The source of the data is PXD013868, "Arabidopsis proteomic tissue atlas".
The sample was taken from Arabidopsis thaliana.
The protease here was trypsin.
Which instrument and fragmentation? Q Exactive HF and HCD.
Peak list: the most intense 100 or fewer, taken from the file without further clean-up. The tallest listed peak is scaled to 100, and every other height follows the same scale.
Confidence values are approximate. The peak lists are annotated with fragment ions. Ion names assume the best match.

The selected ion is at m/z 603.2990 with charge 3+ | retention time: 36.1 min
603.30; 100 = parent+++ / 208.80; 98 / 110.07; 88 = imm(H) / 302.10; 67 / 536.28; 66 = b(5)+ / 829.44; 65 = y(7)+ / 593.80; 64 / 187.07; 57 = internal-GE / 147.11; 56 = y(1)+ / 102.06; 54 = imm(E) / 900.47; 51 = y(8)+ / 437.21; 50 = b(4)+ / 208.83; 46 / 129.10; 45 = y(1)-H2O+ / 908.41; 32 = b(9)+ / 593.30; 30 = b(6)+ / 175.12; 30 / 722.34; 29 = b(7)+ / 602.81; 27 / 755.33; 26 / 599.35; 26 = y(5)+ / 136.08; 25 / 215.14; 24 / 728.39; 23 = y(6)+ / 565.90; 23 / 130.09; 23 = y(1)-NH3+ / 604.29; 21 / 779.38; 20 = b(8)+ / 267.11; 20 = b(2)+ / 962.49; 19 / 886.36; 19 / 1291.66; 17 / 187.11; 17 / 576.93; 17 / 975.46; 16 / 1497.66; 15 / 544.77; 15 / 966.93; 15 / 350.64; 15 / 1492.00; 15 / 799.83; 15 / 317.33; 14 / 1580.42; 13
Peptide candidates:
1) HEVAVGEGEATETTHIK (0.99)
Modified residues: none; Share of listed intensity explained: 55%; Bond coverage: 11 of 16; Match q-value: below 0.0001; Measured neutral mass: 1806.875 Da; Residues whose order the peaks leave open: H1-E2, V3-A4, T13-I16